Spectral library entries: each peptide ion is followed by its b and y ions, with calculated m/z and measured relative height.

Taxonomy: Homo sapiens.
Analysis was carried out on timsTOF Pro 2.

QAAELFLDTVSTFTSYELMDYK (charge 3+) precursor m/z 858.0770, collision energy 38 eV
310.18 81 y2
400.18 36 b4
425.20 34 y3
513.27 65 b5
556.24 61 y4
660.34 66 b6
669.33 42 y5
773.42 59 b7
792.37 74 y13++
798.37 100 y6
888.45 17 b8
900.41 65 y15++
961.43 41 y7
989.49 23 b9
1048.47 59 y8
1087.02 46 y18++
1149.51 68 y9
1151.55 39 y19++
1187.06 42 y20++
1296.58 26 y10
1397.63 18 y11
1484.66 22 y12

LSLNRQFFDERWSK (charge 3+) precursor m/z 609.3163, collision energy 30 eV
234.14 24 y2
288.67 22 y4++
353.19 27 y5++
356.71 32 b6++
410.70 32 y6++
428.25 10 b4
430.24 30 b7++
484.24 27 y7++
557.77 5 y8++
576.33 15 y4
699.85 22 y10++
703.86 13 b11++
705.37 50 y5
712.41 7 b6
756.87 46 y11++
796.90 20 b12++
813.41 7 y12++
820.39 15 y6
840.42 53 b13++
856.93 100 y13++
859.48 15 b7
967.46 31 y7
1006.55 6 b8
1121.57 39 b9
1250.62 15 b10

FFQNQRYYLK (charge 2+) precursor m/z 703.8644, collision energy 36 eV
423.20 9 b3
423.26 100 y3
742.42 18 y5
821.41 57 b6
870.48 89 y6
984.47 46 b7
984.53 10 y7
1112.58 50 y8
1147.53 22 b8
1260.62 34 b9

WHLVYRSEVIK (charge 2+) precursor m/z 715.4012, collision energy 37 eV
260.20 100 y2
324.15 93 b2
437.23 53 b3
575.34 78 y5
731.44 76 y6
894.50 14 y7
993.57 58 y8
1106.66 51 y9
1170.61 50 b9
1283.69 20 b10

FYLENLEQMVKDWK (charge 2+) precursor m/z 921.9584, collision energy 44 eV
311.14 100 b2
333.19 48 y2
448.22 24 y3
553.27 36 b4
576.31 47 y4
667.31 31 b5
675.38 20 y5
780.39 25 b6
806.42 24 y6
909.44 32 b7
934.48 33 y7
1063.52 19 y8
1176.61 43 y9
1267.60 27 b10
1290.65 10 y10
1419.69 12 y11

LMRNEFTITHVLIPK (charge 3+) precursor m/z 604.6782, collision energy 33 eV
244.17 36 y2
404.26 97 y7++
446.72 63 b7++
460.80 60 y8++
569.40 66 y5
622.32 57 b10++
649.38 59 y11++
671.85 65 b11++
706.46 61 y6
728.39 100 b12++
784.93 66 b13++
791.39 37 b6
807.51 51 y7
833.46 32 b14++
892.43 29 b7
1005.52 37 b8
1021.64 17 y9
1106.57 43 b9

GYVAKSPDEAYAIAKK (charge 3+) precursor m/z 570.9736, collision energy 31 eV
275.21 30 y2
320.16 38 b3
346.24 59 y3
347.22 46 y6++
391.20 51 b4
459.33 58 y4
474.23 44 b9++
530.37 51 y5
553.30 57 y10++
596.81 100 y11++
660.86 82 y12++
683.34 76 b13++
693.43 73 y6
696.38 43 y13++
745.91 84 y14++
764.47 40 y7
818.40 41 b8
893.51 29 y8
947.45 12 b9
1008.54 45 y9
1018.48 43 b10
1105.59 42 y10
1181.55 19 b11
1192.62 27 y11
1320.72 58 y12